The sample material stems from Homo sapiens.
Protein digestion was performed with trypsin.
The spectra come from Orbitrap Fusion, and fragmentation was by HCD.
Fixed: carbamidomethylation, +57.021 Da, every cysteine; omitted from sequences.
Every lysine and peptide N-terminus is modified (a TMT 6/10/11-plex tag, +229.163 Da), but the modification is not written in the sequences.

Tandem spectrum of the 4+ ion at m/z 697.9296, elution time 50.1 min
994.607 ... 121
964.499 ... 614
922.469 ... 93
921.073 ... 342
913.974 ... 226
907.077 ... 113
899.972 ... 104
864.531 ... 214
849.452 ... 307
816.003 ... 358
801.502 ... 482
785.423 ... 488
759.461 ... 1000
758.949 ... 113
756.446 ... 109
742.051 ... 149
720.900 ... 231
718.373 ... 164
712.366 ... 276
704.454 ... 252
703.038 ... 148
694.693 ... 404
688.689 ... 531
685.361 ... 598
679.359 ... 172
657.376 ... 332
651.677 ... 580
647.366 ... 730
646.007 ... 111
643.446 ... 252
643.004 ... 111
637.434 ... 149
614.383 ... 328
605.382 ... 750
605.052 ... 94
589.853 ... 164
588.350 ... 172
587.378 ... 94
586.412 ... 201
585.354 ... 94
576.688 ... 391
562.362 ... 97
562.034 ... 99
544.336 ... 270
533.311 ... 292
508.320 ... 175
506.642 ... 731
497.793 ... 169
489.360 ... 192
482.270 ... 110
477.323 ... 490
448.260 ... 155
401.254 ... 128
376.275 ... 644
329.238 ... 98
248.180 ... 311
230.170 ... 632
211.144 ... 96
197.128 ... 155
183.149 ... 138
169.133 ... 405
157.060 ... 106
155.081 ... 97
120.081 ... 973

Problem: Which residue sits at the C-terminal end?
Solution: Lysine, K.

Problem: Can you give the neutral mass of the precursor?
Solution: The value is 2787.689 Da, the product of (m/z − 1.00728) and 4.

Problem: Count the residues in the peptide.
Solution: 16 residues in total.

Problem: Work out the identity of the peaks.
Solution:
ion	m/z
F immonium	120.081
internal-PV-CO	169.133
internal-IP-CO	183.149
internal-PV	197.128
internal-IP	211.144
intact tag	230.170
y1	376.275
y5²⁺	401.254
y2	477.323
y13⁴⁺	497.793
b7³⁺	506.642
b8³⁺	544.336
b9³⁺	576.688
y3-NH3	588.350
y3	605.382
b10³⁺	614.383
y4	704.454
b7²⁺	759.461
y5	801.502
b8²⁺	816.003
b9²⁺	864.531
b10²⁺	921.073
b11²⁺	994.607

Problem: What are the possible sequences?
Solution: TLKKDEDIPLFPVQTK
Chance of being right: 0.99